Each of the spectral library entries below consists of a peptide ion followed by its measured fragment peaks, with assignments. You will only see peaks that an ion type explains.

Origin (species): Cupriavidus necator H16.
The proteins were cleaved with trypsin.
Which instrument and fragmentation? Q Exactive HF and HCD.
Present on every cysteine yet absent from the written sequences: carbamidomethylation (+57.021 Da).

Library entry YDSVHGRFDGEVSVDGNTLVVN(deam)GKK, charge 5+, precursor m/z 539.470
-----
x=632.273 y=100 [b(11)^2]
x=546.325 y=56 [y(5)]
x=645.394 y=55 [y(6)]
x=447.256 y=55 [y(4)]
x=716.318 y=48 [b(13)-18^2]
x=681.808 y=41 [b(12)^2]
x=725.323 y=35 [b(13)^2]
x=758.478 y=22 [y(7)]
x=332.229 y=18 [y(3)]
x=573.312 y=17 [y(11)^2]
x=1263.541 y=12 [b(11)]
x=860.883 y=10 [b(16)^2]
x=917.904 y=9 [b(17)^2]
x=279.098 y=9 [b(2)]
x=832.371 y=9 [b(15)^2]
x=859.525 y=8 [y(8)]
x=366.130 y=7 [b(3)]
x=564.804 y=7 [y(11)-17^2]
x=666.364 y=7 [y(13)^2]
x=187.108 y=7 [int SV]
-----
Conf.: 0.98

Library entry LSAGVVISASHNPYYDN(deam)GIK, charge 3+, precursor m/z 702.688
-----
x=970.452 y=100 [y(8)]
x=839.907 y=77 [y(15)^2]
x=317.218 y=67 [y(3)]
x=173.129 y=66 [a(2)]
x=201.124 y=65 [b(2)]
x=790.373 y=62 [y(14)^2]
x=953.470 y=59 [y(18)^2]
x=432.245 y=58 [y(4)]
x=733.830 y=57 [y(13)^2]
x=183.113 y=55 [b(2)-18]
x=1084.494 y=46 [y(9)]
x=918.453 y=44 [y(17)^2 iso1]
x=315.166 y=44 [int SAGV]
x=996.985 y=44 [y(19)^2]
x=1466.651 y=39 [y(13)]
x=917.952 y=36 [y(17)^2]
x=254.150 y=34 [b(3)-18]
x=228.134 y=28 [int AGV]
x=147.113 y=26 [y(1)]
x=414.235 y=26 [y(4)-18]
x=547.275 y=25 [y(5)]
x=216.098 y=22 [int SAG]
x=1308.584 y=22 [y(11)]
x=329.182 y=22 [b(4)]
-----
Conf.: 0.99

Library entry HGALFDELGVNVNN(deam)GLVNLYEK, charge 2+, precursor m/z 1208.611
-----
x=935.519 y=100 [y(8)]
x=1039.521 y=61 [b(10)]
x=883.430 y=58 [b(8)]
x=666.345 y=54 [y(5)]
x=1481.703 y=49 [b(14)]
x=1050.546 y=45 [y(9)]
x=641.304 y=44 [b(6)]
x=1533.789 y=44 [y(14)]
x=1200.103 y=43 [prec-17^2]
x=1377.701 y=43 [y(12)]
x=1252.632 y=40 [b(12)]
x=770.347 y=38 [b(7)]
x=439.218 y=38 [y(3)]
x=1366.674 y=35 [b(13)]
x=1164.589 y=35 [y(10)]
x=379.209 y=30 [b(4)]
x=195.088 y=28 [b(2)]
x=266.125 y=28 [b(3)]
x=1750.873 y=26 [b(17)]
x=940.452 y=25 [b(9)]
x=1153.563 y=24 [b(11)]
x=526.277 y=23 [b(5)]
x=552.303 y=22 [y(4)]
x=1199.607 y=21 [prec-18^2]
x=1775.917 y=18 [y(16)]
x=276.155 y=17 [y(2)]
x=1646.876 y=17 [y(15)]
x=765.413 y=17 [y(6)]
x=1263.657 y=15 [y(11)]
x=1651.810 y=15 [b(16)]
x=258.145 y=15 [y(2)-18]
x=855.438 y=14 [a(8)]
x=1011.527 y=13 [a(10)]
x=248.114 y=13 [b(3)-18]
x=1538.722 y=13 [b(15)]
x=1890.949 y=12 [y(17)]
x=989.505 y=11 [b(19)^2]
x=2038.013 y=11 [y(18)]
x=1476.775 y=11 [y(13)]
x=1864.925 y=10 [b(18)]
-----
Conf.: 0.99

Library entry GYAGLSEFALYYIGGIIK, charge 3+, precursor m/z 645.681
-----
x=136.076 y=100 [imm. Y]
x=763.471 y=51 [y(7)]
x=193.097 y=50 [a(2)]
x=926.535 y=44 [y(8)]
x=600.408 y=35 [y(6)]
x=487.324 y=35 [y(5)]
x=221.092 y=22 [b(2)]
x=1039.619 y=15 [y(9)]
x=260.197 y=12 [y(2)]
x=249.160 y=10 [int LY-28]
x=228.134 y=10 [int IGG]
x=1110.656 y=10 [y(10)]
x=299.139 y=10 [int YY-28]
x=147.113 y=9 [y(1)]
x=896.415 y=8 [b(9)]
x=878.405 y=7 [b(9)-18]
x=341.218 y=7 [int IGGI]
x=430.302 y=7 [y(4)]
x=292.129 y=6 [b(3)]
x=364.150 y=5 [int SEF]
x=277.155 y=5 [int LY]
x=1257.726 y=5 [y(11)]
x=217.082 y=5 [int SE]
x=327.133 y=5 [int YY]
x=391.198 y=5 [int YIGG]
x=991.486 y=5 [b(10)-18]
x=678.316 y=4 [b(7)]
x=1009.498 y=4 [b(10)]
x=825.382 y=4 [b(8)]
-----
Conf.: 0.99